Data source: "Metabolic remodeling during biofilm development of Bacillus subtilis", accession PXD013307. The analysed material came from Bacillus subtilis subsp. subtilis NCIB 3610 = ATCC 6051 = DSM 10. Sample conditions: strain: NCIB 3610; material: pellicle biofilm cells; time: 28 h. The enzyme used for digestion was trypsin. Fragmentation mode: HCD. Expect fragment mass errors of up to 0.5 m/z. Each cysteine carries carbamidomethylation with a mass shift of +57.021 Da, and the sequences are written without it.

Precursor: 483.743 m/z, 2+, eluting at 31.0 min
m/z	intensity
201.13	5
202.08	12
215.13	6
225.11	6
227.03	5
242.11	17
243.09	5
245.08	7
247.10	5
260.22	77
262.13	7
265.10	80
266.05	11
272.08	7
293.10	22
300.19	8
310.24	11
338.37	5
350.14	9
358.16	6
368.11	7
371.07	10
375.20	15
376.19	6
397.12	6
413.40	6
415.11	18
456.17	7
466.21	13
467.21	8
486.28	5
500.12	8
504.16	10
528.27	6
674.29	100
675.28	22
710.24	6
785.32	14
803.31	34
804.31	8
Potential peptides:
1) YEGLEDLK [almost certain]
PTMs: none | Calculated monoisotopic mass: 965.4706 Da | Intensity explained: 69% | Bonds covered: 6 of 7 | Protein match: Uncharacterized HTH-type transcriptional regulator YcbG (ycbG, P42239) | Protein positions: 2-9
Interpreted peaks: 260.22 is y2; 375.20 is y3; 504.16 is y4; 674.29 is y6; 803.31 is y7; 293.10 is b2; 350.14 is b3; 242.11 is y2-H2O; 358.16 is y3-NH3; 486.28 is y4-H2O; 300.19 is y5-H2O(2+); 785.32 is y7-H2O; 265.10 is a2; 675.28 is y6 13C; 804.31 is y7 13C